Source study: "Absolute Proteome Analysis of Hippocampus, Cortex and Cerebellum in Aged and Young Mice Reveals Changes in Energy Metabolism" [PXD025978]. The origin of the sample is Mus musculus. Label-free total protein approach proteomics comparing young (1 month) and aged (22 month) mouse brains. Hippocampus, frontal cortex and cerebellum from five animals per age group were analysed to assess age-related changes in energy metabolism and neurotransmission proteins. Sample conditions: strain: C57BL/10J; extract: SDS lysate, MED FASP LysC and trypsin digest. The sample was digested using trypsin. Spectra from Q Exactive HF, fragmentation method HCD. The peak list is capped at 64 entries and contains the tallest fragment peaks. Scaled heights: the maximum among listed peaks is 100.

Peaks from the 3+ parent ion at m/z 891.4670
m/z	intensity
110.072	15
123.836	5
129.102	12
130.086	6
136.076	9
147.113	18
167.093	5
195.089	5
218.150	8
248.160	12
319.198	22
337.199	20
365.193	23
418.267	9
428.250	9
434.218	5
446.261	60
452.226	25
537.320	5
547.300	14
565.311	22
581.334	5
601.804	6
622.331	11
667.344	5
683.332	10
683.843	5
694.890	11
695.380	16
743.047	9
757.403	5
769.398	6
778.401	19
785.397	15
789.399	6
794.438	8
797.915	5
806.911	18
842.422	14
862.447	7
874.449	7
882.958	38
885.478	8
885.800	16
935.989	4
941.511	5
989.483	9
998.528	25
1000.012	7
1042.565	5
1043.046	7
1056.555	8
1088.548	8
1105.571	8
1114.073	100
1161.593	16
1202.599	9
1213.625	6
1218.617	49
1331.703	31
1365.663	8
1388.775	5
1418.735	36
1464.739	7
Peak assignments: 110.072 imm(H), 129.102 y(1)-18, 130.086 y(1)-17, 147.113 y(1), 248.160 y(2), 428.250 y(4)-18, 446.261 y(4), 757.403 y(13)^2+, 785.397 y(7)-17, 862.447 b(15)^2+, 935.989 b(16)^2+, 1000.012 b(17)^2+, 1056.555 b(18)^2+, 1114.073 b(19)^2+
Peptide call: [Acetyl]-STAREQPIFSTRAHVFQIDPTTK
Estimated probability: 90%
Modified residues: acetylation on the N-terminus | Monoisotopic mass: 2671.3718 Da | Share of listed intensity explained: 31% | Backbone bonds with an ion: 8 of 22 | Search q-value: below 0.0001 | Protein: Homer protein homolog 3 (Homer3, Q99JP6) | Taxon: Mus musculus | Neutral mass: 2671.379 Da | Order taken from the database: S1-S10, T11-V15, P20-T21
Likely interfering peptide: VAGHSLGYGFVNYVTAK, 2+, precursor 891.97. Ions: 218.150 y(2), 319.198 y(3), 365.193 b(4), 418.267 y(4), 452.226 b(5), 565.311 b(6), 622.331 b(7), 794.438 y(7), 941.511 y(8), 989.483 b(10), 998.528 y(9), 1088.548 b(11), 1161.593 y(10), 1202.599 b(12), 1218.617 y(11), 1331.703 y(12), 1365.663 b(13), 1418.735 y(13)